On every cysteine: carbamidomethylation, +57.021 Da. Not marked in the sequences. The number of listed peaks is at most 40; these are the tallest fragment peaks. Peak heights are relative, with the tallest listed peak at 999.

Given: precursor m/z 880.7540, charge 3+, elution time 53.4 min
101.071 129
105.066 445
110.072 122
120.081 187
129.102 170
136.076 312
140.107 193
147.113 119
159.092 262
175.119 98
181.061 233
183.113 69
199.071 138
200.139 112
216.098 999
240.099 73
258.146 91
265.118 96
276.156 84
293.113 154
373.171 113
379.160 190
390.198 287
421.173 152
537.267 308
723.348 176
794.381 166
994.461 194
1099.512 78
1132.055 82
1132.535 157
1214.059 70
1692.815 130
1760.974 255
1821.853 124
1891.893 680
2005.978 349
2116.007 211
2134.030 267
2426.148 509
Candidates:
* SQYEQLAEQNRK(prop)DAEAWFNEK - fairly confident, 85%
* another sequence or form - doubtful, 15%
Mods: propionylation on K12 | Calculated monoisotopic mass: 2639.2252 Da | Protein match: Keratin, type I cytoskeletal 10 (KRT10, P13645) | Location: 323-343 | Residues whose order the peaks leave open: S1-Q2, E4-L6, A7-D13, A14-E15
Annotated peaks: 216.10 -> b2+, 1891.89 -> y15+, 136.08 -> immonium Y, 537.27 -> y4+, 390.20 -> y3+, 159.09 -> immonium W, 2116.01 -> y17-NH3+, 994.46 -> y8+, 379.16 -> b3+, 120.08 -> immonium F, 723.35 -> y5+, 129.10 -> y1-H2O+, 794.38 -> y6+, 293.11 -> int YE, 421.17 -> int QYE, 199.07 -> b2-NH3+, 101.07 -> immonium Q, 147.11 -> y1+, 373.17 -> y3-NH3+, 265.12 -> int YE-CO, 258.15 -> y2-H2O+, 276.16 -> y2+

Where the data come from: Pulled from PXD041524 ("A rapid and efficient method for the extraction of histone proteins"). The material is from Saccharomyces cerevisiae. Enzymatic digestion was performed using trypsin. The mass spectrometer was Q Exactive HF.